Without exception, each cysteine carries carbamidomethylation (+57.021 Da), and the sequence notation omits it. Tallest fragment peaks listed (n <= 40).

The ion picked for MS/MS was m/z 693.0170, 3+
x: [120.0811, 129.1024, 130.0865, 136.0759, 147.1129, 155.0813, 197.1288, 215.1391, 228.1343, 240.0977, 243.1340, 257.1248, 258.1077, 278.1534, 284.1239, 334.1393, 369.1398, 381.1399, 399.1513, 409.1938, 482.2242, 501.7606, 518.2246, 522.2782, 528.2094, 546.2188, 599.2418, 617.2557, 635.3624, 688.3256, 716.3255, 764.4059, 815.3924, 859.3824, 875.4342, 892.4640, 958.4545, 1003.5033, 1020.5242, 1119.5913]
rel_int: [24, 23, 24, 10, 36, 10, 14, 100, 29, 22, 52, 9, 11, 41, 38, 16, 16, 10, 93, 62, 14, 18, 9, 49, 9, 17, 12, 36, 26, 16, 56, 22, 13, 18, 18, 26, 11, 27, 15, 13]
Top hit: LEPGEDFAVVQQEIIMMK (confident, 99%)
Calculated monoisotopic mass: 2076.0271 Da; Explained intensity: 83%; Protein match: Mitogen-activated protein kinase kinase kinase kinase 3 (MAP4K3, Q8IVH8); Protein positions: 49-66
Annotation: imm(F) = 120.0811; y1-H2O+ = 129.1024; y1-NH3+ = 130.0865; y1+ = 147.1129; PG internal = 155.0813; a2+ = 215.1391; VQ internal = 228.1343; QE-H2O internal = 240.0977; b2+ = 243.1340; QQ internal = 257.1248; QE internal = 258.1077; y2+ = 278.1534; EPG internal = 284.1239; DFA internal = 334.1393; PGED internal = 399.1513; y3+ = 409.1938; y8-H2O++ = 501.7606; y4+ = 522.2782; PGEDF internal = 546.2188; PGEDFA internal = 617.2557; y5+ = 635.3624; y6+ = 764.4059; b8+ = 859.3824; y7-NH3+ = 875.4342; y7+ = 892.4640; b9+ = 958.4545; y8-NH3+ = 1003.5033; y8+ = 1020.5242; y9+ = 1119.5913

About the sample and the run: In terms of species, the sample is from Homo sapiens. Proteins were digested with trypsin. The fragmentation method was HCD.